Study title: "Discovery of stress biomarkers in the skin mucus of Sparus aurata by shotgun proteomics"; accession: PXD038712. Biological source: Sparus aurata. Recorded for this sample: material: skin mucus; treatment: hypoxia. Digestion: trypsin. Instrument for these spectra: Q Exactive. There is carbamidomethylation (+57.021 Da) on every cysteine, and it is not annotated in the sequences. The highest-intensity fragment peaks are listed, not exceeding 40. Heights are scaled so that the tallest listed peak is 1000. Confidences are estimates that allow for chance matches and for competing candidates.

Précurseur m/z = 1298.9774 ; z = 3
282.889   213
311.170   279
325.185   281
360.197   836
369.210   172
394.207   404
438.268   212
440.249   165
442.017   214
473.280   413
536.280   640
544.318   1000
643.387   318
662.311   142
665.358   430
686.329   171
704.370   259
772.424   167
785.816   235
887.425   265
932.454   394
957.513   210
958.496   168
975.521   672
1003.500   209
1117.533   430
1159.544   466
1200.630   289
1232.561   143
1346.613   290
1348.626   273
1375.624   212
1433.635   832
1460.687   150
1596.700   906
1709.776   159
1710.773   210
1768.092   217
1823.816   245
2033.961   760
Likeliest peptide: VTAPAPQPNVPQPSVYNTPINLYSNDNACEVALGQR (very high)
Mods: only the fixed ones
Molecular formula: C169H264N48O56S
Monoisotopic mass: 3893.9007 Da
Share of listed intensity explained: 82%
Bond coverage: 20 of 35
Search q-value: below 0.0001
Precursor neutral mass: 3893.910 Da
Order not shown by the fragments: V1-P4, P6-Q7, P8-V10, P11-Q12, P13-T18, P19-I20, G34-R36
Peak identities: 360.197 = y3, 473.280 = y4, 544.318 = y5, 643.387 = y6, 772.424 = y7, 932.454 = y8, 1003.500 = y9, 1117.533 = y10, 1232.561 = y11, 1346.613 = y12, 1433.635 = y13, 1596.700 = y14, 1709.776 = y15, 1823.816 = y16, 2033.961 = y18, 1460.687 = y26++, 369.210 = b4, 440.249 = b5, 665.358 = b7, 975.521 = b10, 1200.630 = b12, 957.513 = b10-H2O, 958.496 = b10-NH3, 311.170 = PNV internal, 325.185 = VPQ internal, 394.207 = PAPQ internal, 438.268 = PINL internal, 536.280 = PQPNV internal, 662.311 = PSVYNT internal, 1710.773 = y15 isotope